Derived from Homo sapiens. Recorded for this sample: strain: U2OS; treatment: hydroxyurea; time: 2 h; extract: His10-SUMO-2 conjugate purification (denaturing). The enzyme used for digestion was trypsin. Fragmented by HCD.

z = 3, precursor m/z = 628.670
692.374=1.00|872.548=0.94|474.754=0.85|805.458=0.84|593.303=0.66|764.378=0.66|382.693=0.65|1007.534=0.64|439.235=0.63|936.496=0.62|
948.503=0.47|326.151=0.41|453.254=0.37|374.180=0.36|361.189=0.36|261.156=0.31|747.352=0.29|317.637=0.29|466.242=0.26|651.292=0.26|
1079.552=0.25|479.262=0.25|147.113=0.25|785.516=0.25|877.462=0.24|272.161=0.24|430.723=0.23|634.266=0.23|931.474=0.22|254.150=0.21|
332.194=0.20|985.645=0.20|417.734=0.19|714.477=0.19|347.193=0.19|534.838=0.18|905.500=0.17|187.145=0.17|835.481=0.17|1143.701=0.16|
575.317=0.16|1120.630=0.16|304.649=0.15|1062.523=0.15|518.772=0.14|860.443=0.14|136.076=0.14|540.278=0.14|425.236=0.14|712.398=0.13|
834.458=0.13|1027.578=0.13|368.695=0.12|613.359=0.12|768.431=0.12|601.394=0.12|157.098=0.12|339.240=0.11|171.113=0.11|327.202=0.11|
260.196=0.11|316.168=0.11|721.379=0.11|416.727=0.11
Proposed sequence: (+43.01)-HGRQELLAMLVNFANK (high, 99%)
Elemental formula: C82H134N26O23S
Calculated monoisotopic mass: 1882.9836 Da
Protein match: Ankyrin repeat domain-containing protein SOWAHC (SOWAHC, Q53LP3)
Organism: Homo sapiens
Observed mass: 1882.988 Da
Residues whose order the peaks leave open: H1-E5
Peak labels: 147.113 -> y1, 261.156 -> y2, 332.194 -> y3, 479.262 -> y4, 593.303 -> y5, 692.374 -> y6, 805.458 -> y7, 936.496 -> y8, 1007.534 -> y9, 1120.630 -> y10, 651.292 -> b5, 326.151 -> b5++, 764.378 -> b6, 382.693 -> b6++, 877.462 -> b7, 439.235 -> b7++, 948.503 -> b8, 474.754 -> b8++, 1079.552 -> b9, 540.278 -> b9++, 634.266 -> b5-NH3, 317.637 -> b5-NH3++, 747.352 -> b6-NH3, 374.180 -> b6-NH3++, 860.443 -> b7-NH3, 430.723 -> b7-NH3++, 931.474 -> b8-NH3, 466.242 -> b8-NH3++, 1062.523 -> b9-NH3, 316.168 -> int(LAM), 327.202 -> int(LVN), 361.189 -> int(VNF)